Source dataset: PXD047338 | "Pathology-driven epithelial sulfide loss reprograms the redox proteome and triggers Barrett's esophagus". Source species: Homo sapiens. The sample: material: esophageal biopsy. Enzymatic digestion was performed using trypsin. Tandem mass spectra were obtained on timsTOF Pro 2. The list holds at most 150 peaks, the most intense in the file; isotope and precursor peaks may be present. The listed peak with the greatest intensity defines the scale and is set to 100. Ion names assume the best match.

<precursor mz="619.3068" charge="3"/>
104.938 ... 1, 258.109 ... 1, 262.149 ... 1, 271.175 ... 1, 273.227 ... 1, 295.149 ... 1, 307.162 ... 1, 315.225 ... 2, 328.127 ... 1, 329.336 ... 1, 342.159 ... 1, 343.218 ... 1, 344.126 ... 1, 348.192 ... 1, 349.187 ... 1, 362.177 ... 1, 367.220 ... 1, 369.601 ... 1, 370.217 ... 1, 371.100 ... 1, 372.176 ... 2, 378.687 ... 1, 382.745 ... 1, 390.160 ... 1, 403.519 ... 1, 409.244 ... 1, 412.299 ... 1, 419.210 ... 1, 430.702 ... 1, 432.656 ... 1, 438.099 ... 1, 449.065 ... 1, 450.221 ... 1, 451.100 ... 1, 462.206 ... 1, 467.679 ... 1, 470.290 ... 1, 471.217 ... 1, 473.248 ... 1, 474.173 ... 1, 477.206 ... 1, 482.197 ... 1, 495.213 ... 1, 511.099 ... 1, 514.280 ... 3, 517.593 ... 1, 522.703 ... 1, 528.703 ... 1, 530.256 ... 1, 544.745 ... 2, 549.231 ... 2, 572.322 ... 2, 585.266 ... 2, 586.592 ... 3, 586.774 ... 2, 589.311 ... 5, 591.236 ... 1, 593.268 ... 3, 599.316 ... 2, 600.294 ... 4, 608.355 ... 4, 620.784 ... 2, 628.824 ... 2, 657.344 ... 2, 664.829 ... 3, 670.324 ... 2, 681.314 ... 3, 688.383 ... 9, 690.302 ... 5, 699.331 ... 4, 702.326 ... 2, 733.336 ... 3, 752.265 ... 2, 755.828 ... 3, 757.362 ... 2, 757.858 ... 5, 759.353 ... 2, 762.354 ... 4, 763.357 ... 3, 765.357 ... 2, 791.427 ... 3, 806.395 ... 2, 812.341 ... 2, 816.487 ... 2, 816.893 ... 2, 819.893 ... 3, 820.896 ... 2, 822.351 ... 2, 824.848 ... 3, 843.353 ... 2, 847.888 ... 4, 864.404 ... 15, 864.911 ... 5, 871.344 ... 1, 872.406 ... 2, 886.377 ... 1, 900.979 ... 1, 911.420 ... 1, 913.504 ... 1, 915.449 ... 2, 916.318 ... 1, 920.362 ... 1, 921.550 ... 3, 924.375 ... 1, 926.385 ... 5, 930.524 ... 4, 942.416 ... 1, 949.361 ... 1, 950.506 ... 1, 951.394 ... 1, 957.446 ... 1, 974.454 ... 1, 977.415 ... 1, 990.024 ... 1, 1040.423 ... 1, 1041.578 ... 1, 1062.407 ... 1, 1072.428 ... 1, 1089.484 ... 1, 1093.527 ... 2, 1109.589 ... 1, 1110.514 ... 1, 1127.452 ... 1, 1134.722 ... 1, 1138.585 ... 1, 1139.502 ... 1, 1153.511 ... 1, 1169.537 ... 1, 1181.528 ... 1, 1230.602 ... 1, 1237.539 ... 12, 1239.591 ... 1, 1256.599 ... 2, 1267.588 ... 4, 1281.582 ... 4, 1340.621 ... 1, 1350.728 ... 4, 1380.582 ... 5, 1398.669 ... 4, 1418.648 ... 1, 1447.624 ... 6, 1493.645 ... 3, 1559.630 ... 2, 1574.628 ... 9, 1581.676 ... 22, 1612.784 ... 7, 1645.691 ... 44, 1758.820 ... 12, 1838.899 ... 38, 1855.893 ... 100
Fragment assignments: y5 (589.311), y6 +V (688.383), y7 +K (816.487), y8 +N (930.524), y9 +M[Dioxidation] (1093.527), y10 +Y (1256.599), y10++ (628.824), y12 +AA (1398.669), y13++ +D (757.362), y14 +V (1612.784), y15++ +D (864.404), b6 (600.294), b8 +YM[Dioxidation] (926.385), b9 +N (1040.423), b11 +KV (1267.588), b14++ +ELE (819.893), y8-NH3 (913.504), y10-NH3 (1239.591), b12-NH3++ (690.302), p (1855.893), y15++ 13C (864.911)
Proposed sequence: KDVDAAYM[Dioxidation]NKVELEAK, fairly confident
PTMs: dioxidation on M8; Chemical formula: C79H130N20O29S; Calculated monoisotopic mass: 1854.9033 Da; Error: -2.6 ppm; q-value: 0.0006; Observed mass: 1854.899 Da; Residues whose order the peaks leave open: E12-E14, A15-K16